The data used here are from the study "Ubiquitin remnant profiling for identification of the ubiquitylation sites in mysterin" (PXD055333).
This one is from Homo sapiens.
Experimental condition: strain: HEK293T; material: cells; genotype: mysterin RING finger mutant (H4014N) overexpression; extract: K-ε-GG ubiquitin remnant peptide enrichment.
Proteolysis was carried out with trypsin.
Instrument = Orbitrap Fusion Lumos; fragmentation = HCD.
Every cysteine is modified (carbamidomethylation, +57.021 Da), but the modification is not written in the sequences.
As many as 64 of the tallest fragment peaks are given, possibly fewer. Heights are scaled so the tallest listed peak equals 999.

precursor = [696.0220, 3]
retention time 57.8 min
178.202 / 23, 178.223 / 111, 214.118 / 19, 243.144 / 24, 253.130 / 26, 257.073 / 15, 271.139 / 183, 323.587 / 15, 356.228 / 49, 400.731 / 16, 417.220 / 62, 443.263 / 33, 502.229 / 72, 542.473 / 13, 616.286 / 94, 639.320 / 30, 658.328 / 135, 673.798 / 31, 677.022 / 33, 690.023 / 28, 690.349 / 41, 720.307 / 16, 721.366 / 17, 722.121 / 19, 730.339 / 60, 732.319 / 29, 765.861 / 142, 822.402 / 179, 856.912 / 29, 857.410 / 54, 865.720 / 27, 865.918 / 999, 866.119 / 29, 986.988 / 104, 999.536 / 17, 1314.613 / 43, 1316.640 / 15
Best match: LK(gg)SLALDIDRDAEDQNR (high, 99%)
PTMs: a diglycine remnant of ubiquitin on K2; Chemical formula: C85H144N28O33; Calculated monoisotopic mass: 2085.0451 Da; Matched intensity: 76%; Backbone bonds with an ion: 10 of 16; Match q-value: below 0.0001; Source protein: BET1-like protein (BET1L, Q9NYM9); Protein positions: 35-51
Assigned peaks:
| m/z | ion |
|---|---|
| 356.228 | b2 |
| 417.220 | y3 |
| 443.263 | b3 |
| 502.229 | y8++ |
| 616.286 | y10++ |
| 658.328 | y16+++ |
| 673.798 | y11++ |
| 690.023 | prec-H2O+++ |
| 690.349 | prec-NH3+++ |
| 730.339 | y12++ |
| 732.319 | y6 |
| 765.861 | y13++ |
| 822.402 | y14++ |
| 856.912 | y15-H2O++ |
| 857.410 | y15-NH3++ |
| 865.918 | y15++ |
| 986.988 | y16++ |